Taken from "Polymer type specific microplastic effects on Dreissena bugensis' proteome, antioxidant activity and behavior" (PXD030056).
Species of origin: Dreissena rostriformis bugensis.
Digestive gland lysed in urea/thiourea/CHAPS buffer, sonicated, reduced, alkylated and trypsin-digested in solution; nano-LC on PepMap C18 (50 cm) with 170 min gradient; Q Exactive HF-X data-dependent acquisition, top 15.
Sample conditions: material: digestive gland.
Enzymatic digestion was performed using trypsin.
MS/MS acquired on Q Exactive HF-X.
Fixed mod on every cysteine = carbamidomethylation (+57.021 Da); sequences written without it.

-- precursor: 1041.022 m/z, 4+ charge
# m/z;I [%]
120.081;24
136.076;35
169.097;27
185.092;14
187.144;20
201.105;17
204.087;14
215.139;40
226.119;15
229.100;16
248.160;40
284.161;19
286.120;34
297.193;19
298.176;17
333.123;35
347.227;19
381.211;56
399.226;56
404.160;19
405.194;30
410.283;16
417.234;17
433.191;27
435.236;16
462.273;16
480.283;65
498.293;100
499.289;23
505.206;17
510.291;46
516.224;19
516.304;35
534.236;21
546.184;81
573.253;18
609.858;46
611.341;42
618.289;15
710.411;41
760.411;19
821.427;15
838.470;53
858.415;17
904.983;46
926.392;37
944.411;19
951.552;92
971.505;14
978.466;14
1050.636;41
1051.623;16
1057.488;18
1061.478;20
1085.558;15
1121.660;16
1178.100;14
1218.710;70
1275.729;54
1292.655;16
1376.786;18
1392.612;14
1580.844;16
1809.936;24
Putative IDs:
#1 TLTTVPDM[+15.9949]GEPSLTLYTAM[+15.9949]GQIPMGFTGPAVLQVTYVTK [highly likely, 85%]
PTMs: oxidation on M8 and oxidation on M19
Molecular formula: C186H298N42O59S3
Monoisotopic mass: 4160.0771 Da
Matched intensity: 66%
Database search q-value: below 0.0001
Order not shown by the fragments: T1-L2, P6-E10, P11-I22, P23-F26, A30-V31, T38-K39
Explained peaks: 120.081 [immonium F], 136.076 [immonium Y], 169.097 [internal PA], 185.092 [internal PS], 187.144 [a2], 201.105 [internal PM-CO], 215.139 [b2], 226.119 [internal GPA], 229.100 [internal PM], 248.160 [y2], 286.120 [internal PMG], 298.176 [b3-H2O], 333.123 [internal M[+15.9949]GQ], 347.227 [y3], 399.226 [b4-H2O], 404.160 [internal AM[+15.9949]GQ], 417.234 [b4], 433.191 [internal PMGF], 498.293 [b5-H2O], 510.291 [y4], 516.304 [b5], 534.236 [internal PMGFT], 546.184 [internal PDM[+15.9949]GE], 609.858 [y11 2+], 611.341 [y5], 710.411 [y6], 838.470 [y7], 904.983 [y17 2+], 951.552 [y8], 1061.478 [b10], 1121.660 [y10], 1218.710 [y11], 1275.729 [y12], 1376.786 [y13]